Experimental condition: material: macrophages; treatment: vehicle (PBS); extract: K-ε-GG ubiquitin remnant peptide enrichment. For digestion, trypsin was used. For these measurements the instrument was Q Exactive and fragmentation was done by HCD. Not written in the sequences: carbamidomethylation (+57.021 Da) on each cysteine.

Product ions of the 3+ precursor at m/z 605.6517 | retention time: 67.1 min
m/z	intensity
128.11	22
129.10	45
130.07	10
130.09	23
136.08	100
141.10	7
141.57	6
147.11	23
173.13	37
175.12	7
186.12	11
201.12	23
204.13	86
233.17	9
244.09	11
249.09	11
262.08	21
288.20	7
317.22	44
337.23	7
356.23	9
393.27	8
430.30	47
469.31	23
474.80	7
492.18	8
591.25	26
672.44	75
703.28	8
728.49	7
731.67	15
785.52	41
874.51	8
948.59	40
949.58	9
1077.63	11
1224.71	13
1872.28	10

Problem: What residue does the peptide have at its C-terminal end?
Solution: Lysine [K].

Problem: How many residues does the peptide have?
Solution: Its length is 14 residues.

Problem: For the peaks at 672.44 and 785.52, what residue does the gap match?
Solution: Measured gap 113.08 versus residue mass 113.08: a match to leucine or isoleucine (L/I).

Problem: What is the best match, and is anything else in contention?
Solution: VTM[+15.9949]NEFEYLK[+114.0429]LLGK - confident

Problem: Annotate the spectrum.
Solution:
y1-18 129.10
y1-17 130.09
immonium Y 136.08
y1 147.11
a2 173.13
y2-18 186.12
b2 201.12
y2 204.13
int NE 244.09
int TM[+15.9949] 249.09
int M[+15.9949]N 262.08
y3 317.22
int LK[+114.0429] 356.23
y6^2 393.27
y4 430.30
y7^2 474.80
int TM[+15.9949]NE 492.18
b5 591.25
y5 672.44
y6 785.52
y7 948.59
y8 1077.63
y9 1224.71

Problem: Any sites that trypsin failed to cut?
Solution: No missed sites.

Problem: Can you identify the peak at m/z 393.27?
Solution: The peak at m/z 393.27 is the ion y6^2, which here means the last 6 residues (LKLLGK), charge 2+.